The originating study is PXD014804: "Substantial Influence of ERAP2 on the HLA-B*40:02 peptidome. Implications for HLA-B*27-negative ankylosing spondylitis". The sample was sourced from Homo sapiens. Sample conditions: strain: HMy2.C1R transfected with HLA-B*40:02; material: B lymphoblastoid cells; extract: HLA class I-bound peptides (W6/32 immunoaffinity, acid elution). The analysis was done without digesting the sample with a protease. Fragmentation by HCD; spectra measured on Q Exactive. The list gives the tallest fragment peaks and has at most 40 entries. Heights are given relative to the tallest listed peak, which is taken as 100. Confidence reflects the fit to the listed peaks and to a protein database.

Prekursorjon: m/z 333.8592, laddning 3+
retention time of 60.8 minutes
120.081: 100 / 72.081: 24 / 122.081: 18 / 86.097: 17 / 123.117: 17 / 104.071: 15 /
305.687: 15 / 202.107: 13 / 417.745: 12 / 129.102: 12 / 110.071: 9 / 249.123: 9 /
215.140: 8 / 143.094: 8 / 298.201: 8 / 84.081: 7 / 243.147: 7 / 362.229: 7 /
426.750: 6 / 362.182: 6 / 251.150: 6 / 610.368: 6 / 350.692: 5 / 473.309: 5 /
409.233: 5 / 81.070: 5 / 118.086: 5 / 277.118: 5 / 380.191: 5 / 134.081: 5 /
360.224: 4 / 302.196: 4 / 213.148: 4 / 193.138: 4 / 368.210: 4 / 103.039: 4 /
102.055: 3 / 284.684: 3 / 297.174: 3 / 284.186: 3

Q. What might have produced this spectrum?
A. FEIHINKV
Reliability: confident

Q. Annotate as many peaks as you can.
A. 118.09 is y1; 360.22 is y3; 473.31 is y4; 610.37 is y5; 305.69 is y5^2; 362.23 is y6^2; 426.75 is y7^2; 277.12 is b2; 297.17 is y5-NH3^2; 417.75 is y7-H2O^2; 249.12 is a2; 243.15 is int NK; 251.15 is int IH; 362.18 is int EIH-H2O; 380.19 is int EIH; 72.08 is imm. V; 84.08 is imm. K-NH3; 86.10 is imm. L/I; 102.06 is imm. E; 110.07 is imm. H; 120.08 is imm. F

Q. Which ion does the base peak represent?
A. m/z 120.081 represents imm. F, namely the immonium ion of phenylalanine.